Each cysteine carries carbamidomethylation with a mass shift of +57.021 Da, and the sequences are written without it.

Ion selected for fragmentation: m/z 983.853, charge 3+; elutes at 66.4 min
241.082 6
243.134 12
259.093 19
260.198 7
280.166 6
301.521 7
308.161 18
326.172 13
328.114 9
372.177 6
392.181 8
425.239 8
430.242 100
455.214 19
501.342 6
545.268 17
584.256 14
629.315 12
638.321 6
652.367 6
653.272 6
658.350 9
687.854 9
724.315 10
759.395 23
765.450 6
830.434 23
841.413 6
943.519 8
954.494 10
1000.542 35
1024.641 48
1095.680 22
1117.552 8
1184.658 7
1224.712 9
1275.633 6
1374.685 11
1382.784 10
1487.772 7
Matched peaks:
430.242  y4
545.268  y5
658.350  y6
759.395  y7
830.434  y8
943.519  y9
1000.542  y10
1184.658  y12
841.413  b9
954.494  b10
1117.552  b11
1275.633  b13
638.321  b13 2+
1374.685  b14
687.854  b14 2+
1487.772  b15
629.315  b13-H2O 2+
243.134  int(EI)
326.172  int(LDP)
392.181  int(LYD)
Best match: TAGTRPAGEIYTGVLYDALGLATLDPASR
Posterior probability: 99%
Mods: none | Monoisotopic mass: 2948.5244 Da | Explained intensity: 57% | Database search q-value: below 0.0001

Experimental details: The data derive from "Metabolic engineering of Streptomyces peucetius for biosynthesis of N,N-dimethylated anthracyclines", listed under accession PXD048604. Taxon: Streptomyces peucetius subsp. caesius. Proteolysis: trypsin. The spectra come from Q Exactive HF, and fragmentation was by HCD.